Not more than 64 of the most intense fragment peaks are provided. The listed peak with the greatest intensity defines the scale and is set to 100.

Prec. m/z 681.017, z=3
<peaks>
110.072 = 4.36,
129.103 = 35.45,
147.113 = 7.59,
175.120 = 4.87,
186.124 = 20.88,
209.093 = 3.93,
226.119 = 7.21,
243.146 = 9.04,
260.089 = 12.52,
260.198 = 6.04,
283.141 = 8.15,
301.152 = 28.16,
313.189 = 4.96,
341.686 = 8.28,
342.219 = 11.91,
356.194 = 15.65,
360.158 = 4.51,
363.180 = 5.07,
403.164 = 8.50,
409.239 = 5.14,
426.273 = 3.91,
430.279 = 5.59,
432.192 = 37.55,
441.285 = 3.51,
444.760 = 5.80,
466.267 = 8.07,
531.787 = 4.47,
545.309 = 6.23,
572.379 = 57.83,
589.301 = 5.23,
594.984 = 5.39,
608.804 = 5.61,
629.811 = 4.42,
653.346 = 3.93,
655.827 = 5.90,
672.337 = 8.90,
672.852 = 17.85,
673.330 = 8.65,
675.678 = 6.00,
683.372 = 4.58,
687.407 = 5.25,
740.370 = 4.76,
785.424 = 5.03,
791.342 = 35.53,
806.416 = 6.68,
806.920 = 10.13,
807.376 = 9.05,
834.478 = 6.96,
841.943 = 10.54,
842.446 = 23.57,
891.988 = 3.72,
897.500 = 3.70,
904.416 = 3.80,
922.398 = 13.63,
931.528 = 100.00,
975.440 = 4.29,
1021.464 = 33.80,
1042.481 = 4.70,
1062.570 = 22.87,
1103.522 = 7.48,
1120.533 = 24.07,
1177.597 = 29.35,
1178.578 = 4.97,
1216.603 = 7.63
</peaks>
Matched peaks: {"y1": 175.120, "y4": 430.279, "y5": 545.309, "y6++": 341.686, "y8": 897.500, "y14++": 806.416, "y15++": 841.943, "b3": 260.089, "y3-NH3": 342.219, "immonium H": 110.072, "y14++ M+1": 806.920}
Suggested sequence: SGDVAAMRDQLSKHDAALR
ID confidence: 90%
Mods: none
Theoretical neutral mass: 2040.0171 Da
Share of listed intensity explained: 11%
Backbone bonds with an ion: 8 of 18
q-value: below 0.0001
From protein: TPR domain protein (DVU_1930, Q72AR2)
Residues: 90-108
Species: Nitratidesulfovibrio vulgaris
Measured neutral mass: 2040.029 Da
Likely co-fragmented peptide: GKDMPFDPSKIK, charge 2, m/z 681.86; its peaks: y1 147.113, b2 186.124, y2 260.198, b3 301.152, b4 432.192, y5 572.379, y6 687.407, b7 791.342, y7 834.478, y8 931.528, y9 1062.570, b10 1103.522, y10 1177.597, b11 1216.603

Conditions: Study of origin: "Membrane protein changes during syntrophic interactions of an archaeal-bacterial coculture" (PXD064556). The study's record names Nitratidesulfovibrio vulgaris str. Hildenborough and Methanococcus maripaludis S2. Digest: trypsin. The peptide ions were fragmented by HCD; the mass spectrometer was Orbitrap Exploris 480.